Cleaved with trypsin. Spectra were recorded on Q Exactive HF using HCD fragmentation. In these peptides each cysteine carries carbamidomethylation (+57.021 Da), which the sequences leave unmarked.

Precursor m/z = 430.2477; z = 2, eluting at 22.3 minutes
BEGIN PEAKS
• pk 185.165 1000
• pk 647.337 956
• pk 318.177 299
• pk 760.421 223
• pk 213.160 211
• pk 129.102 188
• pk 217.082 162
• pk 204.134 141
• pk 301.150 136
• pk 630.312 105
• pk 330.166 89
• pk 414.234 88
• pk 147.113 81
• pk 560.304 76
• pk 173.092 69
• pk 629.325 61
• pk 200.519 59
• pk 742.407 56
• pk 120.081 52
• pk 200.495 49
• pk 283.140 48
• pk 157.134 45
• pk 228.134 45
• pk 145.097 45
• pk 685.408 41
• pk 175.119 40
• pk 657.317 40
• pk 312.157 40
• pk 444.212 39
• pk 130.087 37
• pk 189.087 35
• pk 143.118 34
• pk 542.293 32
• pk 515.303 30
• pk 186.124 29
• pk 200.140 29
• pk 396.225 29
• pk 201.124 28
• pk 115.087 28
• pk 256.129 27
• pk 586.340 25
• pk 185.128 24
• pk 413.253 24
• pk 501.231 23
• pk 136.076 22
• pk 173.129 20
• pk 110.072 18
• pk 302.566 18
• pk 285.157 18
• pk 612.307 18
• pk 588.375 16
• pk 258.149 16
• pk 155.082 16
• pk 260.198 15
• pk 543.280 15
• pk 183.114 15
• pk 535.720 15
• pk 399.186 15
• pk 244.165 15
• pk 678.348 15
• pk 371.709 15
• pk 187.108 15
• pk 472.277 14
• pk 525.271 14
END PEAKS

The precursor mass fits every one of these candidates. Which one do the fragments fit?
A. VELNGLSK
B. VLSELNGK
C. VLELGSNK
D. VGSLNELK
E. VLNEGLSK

Selected: B, VLSELNGK. Matched b and y ions: 2 for A, 7 for B, 4 for C, 3 for D and 4 for E.

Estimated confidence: very high
Identified fragments:
| m/z | ion |
|---|---|
| 129.10 | y1-H2O |
| 130.09 | y1-NH3 |
| 147.11 | y1 |
| 173.13 | internal LS-CO |
| 183.11 | internal LS-H2O |
| 185.17 | a2 |
| 186.12 | y2-H2O |
| 187.11 | y2-NH3 |
| 189.09 | internal SE-CO |
| 200.14 | internal LN-CO |
| 201.12 | internal LS |
| 204.13 | y2 |
| 213.16 | b2 |
| 217.08 | internal SE |
| 228.13 | internal LN |
| 285.16 | internal LNG |
| 301.15 | y3-NH3 |
| 312.16 | internal LSE-H2O |
| 318.18 | y3 |
| 330.17 | internal LSE |
| 371.71 | y7-H2O++ |
| 413.25 | y4-H2O |
| 414.23 | y4-NH3 |
| 444.21 | internal SELN |
| 542.29 | y5-H2O |
| 543.28 | y5-NH3 |
| 560.30 | y5 |
| 629.33 | y6-H2O |
| 630.31 | y6-NH3 |
| 647.34 | y6 |
| 742.41 | y7-H2O |
| 760.42 | y7 |